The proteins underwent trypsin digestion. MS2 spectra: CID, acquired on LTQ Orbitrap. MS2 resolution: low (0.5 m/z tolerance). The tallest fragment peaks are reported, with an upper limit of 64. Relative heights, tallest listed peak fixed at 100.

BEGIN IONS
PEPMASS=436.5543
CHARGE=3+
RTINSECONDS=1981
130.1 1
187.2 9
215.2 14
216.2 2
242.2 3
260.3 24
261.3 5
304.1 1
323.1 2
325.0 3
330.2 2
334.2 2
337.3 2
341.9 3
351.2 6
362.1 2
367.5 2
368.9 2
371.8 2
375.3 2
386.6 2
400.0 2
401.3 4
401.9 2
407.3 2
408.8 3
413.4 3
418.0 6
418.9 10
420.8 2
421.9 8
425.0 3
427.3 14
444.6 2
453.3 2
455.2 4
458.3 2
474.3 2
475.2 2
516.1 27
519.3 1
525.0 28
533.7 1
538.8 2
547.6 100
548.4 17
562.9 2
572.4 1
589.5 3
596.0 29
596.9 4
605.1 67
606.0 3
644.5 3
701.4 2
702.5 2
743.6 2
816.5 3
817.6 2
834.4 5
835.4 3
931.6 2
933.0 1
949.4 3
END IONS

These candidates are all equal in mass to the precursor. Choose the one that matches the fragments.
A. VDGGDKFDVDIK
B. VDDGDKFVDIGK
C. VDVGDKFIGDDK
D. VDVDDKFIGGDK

The answer is A.

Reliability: 99%
Peaks accounted for: 260.3 y2, 589.5 y5, 368.9 y6++, 547.6 y10++, 605.1 y11++, 215.2 b2, 834.4 b8, 418.0 b8++, 525.0 b10++, 242.2 y2-H2O, 596.0 y11-H2O++, 816.5 b8-H2O, 187.2 a2, 835.4 b8 M+1